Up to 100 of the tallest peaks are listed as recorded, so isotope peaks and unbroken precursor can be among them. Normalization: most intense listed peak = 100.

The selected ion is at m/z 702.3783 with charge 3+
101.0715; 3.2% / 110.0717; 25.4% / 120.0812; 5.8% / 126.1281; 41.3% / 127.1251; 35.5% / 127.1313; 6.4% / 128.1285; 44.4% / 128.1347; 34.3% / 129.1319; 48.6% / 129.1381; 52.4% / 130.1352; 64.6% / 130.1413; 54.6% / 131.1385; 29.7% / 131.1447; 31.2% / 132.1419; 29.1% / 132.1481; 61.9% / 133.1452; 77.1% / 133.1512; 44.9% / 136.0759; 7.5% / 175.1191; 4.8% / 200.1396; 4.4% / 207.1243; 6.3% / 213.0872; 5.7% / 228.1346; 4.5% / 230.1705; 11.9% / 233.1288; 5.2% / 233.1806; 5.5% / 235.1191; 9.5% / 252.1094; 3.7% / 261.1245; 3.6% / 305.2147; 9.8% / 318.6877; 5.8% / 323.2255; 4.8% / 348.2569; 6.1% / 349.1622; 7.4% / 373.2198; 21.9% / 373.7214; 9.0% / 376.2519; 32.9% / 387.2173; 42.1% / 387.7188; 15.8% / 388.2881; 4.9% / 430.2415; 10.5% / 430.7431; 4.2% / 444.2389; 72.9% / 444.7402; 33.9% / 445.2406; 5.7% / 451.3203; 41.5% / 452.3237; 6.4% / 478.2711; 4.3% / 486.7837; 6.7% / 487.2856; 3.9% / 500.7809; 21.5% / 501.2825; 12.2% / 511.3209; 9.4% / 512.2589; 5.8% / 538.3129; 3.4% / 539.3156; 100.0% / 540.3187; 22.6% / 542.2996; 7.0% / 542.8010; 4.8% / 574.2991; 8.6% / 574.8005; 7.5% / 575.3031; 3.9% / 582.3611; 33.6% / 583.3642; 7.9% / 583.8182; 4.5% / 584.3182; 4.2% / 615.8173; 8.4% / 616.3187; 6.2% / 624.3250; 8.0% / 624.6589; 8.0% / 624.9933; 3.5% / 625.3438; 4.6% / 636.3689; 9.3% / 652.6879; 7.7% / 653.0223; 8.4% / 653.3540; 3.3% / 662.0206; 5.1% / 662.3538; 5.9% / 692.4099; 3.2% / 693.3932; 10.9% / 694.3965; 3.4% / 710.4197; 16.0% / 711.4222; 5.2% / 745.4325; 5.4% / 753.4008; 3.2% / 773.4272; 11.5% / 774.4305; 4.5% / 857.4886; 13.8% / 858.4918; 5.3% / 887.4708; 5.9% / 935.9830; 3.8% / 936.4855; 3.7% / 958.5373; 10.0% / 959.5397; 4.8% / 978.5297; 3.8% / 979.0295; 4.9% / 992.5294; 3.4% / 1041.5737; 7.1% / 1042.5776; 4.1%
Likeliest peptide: [+304.2071]-AYPHNLM[+15.9949]TFQMK[+304.2071] - 99%
Share of listed intensity explained: 87%; Taxon: Homo sapiens; Neutral mass: 2104.113 Da; Order not shown by the fragments: none
Ions assigned: 451.32 [y1]; 582.36 [y2]; 710.42 [y3]; 857.49 [y4]; 958.54 [y5]; 376.25 [b1]; 539.32 [b2]; 636.37 [b3]; 773.43 [b4]; 387.22 [b4(2+)]; 887.47 [b5]; 444.24 [b5(2+)]; 500.78 [b6(2+)]; 574.30 [b7(2+)]; 692.41 [y3-H2O]; 693.39 [y3-NH3]; 1041.57 [y6-CH4SO]; 615.82 [b8-H2O(2+)]; 348.26 [a1]; 511.32 [a2]; 745.43 [a4]; 200.14 [int(NL-CO)]; 207.12 [int(PH-CO)]; 228.13 [int(NL)]; 233.13 [int(YP-CO)]; 235.12 [int(PH)]; 252.11 [int(HN)]; 261.12 [int(YP)]; 349.16 [int(PHN)]; 101.07 [immonium Q]; 110.07 [immonium H]; 120.08 [immonium F]; 136.08 [immonium Y]; 305.21 [whole tag]; 126.13 [tag reporter]; 127.13 [tag reporter]; 127.13 [tag reporter]; 128.13 [tag reporter]; 128.13 [tag reporter]; 129.13 [tag reporter]; 129.14 [tag reporter]; 130.14 [tag reporter]; 130.14 [tag reporter]; 131.14 [tag reporter]; 131.14 [tag reporter]; 132.14 [tag reporter]; 132.15 [tag reporter]; 133.15 [tag reporter]; 133.15 [tag reporter]; 387.72 [b4(2+) M+1]; 444.74 [b5(2+) M+1]; 445.24 [b5(2+) M+2]; 452.32 [y1 M+1]; 501.28 [b6(2+) M+1]; 540.32 [b2 M+1]; 574.80 [b7(2+) M+1]; 575.30 [b7(2+) M+2]; 583.36 [y2 M+1]; 616.32 [b8-H2O(2+) M+1]; 694.40 [y3-NH3 M+1]; 711.42 [y3 M+1]; 774.43 [b4 M+1]; 858.49 [y4 M+1]; 959.54 [y5 M+1]; 1042.58 [y6-CH4SO M+1]

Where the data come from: Host proteins cross-linked to influenza A haemagglutinin were knocked down by siRNA in A549 cells, and the effect on the host proteome and on haemagglutinin glycosylation after infection was measured. Full proteome and glycopeptide-enriched samples were TMT-labelled, pooled and pre-fractionated before LC-MS/MS; these runs are full-proteome fractions of one TMT set. The sample: organism: Homo sapiens; influenza A virus; strain: A549; material: cells; fraction: F13. Digestion enzyme: trypsin. Fragmented by HCD.